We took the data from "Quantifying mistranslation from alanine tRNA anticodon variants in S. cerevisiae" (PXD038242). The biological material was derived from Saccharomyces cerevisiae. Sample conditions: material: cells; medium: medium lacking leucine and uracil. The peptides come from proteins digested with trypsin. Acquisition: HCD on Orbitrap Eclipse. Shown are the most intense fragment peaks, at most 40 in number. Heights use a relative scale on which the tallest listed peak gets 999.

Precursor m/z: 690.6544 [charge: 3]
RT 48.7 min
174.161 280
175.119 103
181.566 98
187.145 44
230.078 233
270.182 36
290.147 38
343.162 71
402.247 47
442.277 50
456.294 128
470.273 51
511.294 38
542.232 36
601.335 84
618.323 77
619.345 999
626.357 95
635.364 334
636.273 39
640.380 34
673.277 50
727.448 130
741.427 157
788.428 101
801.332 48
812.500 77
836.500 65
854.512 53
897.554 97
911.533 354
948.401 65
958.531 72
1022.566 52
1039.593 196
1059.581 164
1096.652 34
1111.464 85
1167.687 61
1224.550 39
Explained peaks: y1 +R at 175.119; y2 +D at 290.147; y4 +HD at 542.232; y5 +M at 673.277; y6 +Q at 801.332; y7 +F at 948.401; y8 +Y at 1111.464; y9 +L at 1224.550
Peptide candidates:
#1 AM(ox)K(ac)EASK(ac)LYFQMHDDR (0.35)
#2 something else (0.65)
Observed mass: 2068.941 Da